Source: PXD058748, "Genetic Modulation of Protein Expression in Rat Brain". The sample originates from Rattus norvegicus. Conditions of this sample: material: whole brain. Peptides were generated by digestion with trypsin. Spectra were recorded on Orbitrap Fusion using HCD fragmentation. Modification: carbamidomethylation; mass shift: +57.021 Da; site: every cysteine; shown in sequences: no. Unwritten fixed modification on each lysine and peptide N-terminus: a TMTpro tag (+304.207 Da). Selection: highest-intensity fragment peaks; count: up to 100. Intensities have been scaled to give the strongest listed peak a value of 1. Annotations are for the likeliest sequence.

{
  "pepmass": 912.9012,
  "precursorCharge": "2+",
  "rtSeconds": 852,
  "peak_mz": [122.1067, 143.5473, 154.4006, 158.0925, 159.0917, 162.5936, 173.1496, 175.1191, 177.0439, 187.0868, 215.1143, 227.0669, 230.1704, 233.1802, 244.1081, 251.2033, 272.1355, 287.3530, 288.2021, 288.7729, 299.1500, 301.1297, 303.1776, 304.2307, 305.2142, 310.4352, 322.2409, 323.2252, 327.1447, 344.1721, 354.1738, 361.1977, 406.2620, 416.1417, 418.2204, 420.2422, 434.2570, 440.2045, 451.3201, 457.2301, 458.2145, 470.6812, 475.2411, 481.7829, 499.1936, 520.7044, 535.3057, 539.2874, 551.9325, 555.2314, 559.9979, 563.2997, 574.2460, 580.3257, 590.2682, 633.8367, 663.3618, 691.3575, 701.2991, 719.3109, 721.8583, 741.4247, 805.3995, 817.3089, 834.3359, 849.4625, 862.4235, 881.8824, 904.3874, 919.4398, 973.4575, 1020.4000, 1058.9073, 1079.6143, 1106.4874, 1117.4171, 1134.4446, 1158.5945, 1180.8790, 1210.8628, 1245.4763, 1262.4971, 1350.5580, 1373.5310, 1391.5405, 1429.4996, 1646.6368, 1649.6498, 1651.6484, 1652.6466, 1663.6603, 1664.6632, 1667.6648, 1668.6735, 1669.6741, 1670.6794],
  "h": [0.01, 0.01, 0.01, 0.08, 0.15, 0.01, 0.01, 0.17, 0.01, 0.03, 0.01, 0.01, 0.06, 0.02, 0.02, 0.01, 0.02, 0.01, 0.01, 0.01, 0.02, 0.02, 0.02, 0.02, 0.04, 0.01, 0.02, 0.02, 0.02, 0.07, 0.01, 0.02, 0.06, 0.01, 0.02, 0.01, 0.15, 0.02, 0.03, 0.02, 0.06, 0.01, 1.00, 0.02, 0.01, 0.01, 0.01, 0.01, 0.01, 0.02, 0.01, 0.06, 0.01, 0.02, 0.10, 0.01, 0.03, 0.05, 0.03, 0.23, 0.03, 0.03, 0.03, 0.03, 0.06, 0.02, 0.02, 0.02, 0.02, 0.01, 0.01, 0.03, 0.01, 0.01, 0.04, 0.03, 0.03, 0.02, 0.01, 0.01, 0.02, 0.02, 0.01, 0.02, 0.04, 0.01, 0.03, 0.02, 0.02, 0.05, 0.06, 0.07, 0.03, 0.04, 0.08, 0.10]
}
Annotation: y1-NH3 at 158.0925 | imm W at 159.0917 | y1 at 175.1191 | int(GW) at 244.1081 | int(GGW) at 301.1297 | tag ion at 305.2142 | y2-NH3 at 344.1721 | y2 at 361.1977 | a1 at 406.2620 | int(NGED) at 416.1417 | y3 at 418.2204 | b1 at 434.2570 | y4-H2O at 457.2301 | y4-NH3 at 458.2145 | y4 at 475.2411 | a2 at 535.3057 | b2 at 563.2997 | y5 at 590.2682 | a3 at 663.3618 | b3 at 691.3575 | y6-H2O at 701.2991 | y6 at 719.3109 | b4 at 805.3995 | y7-NH3 at 817.3089 | y7 at 834.3359 | b5 at 862.4235 | p-NH3 2+ at 904.3874 | b6-H2O at 973.4575 | y9 at 1020.4000 | b7 at 1106.4874 | y10-NH3 at 1117.4171 | y10 at 1134.4446 | y11-NH3 at 1245.4763 | y11 at 1262.4971 | b9 at 1350.5580 | y12-H2O at 1373.5310 | y12 at 1391.5405
Best hit: EEQNGEDEDGGWR
Confidence: 99%
Other candidates: none close
Elemental formula: C68[13C]7H110N20[15N]2O31; Theoretical neutral mass: 1823.7883 Da; Precursor mass error: -0.2 ppm; Protein: GRB10 interacting GYF protein 2 (Gigyf2, A0A096MKC0); Position in protein: 210-222; Observed mass: 1823.788 Da; Stretches of unproven order: none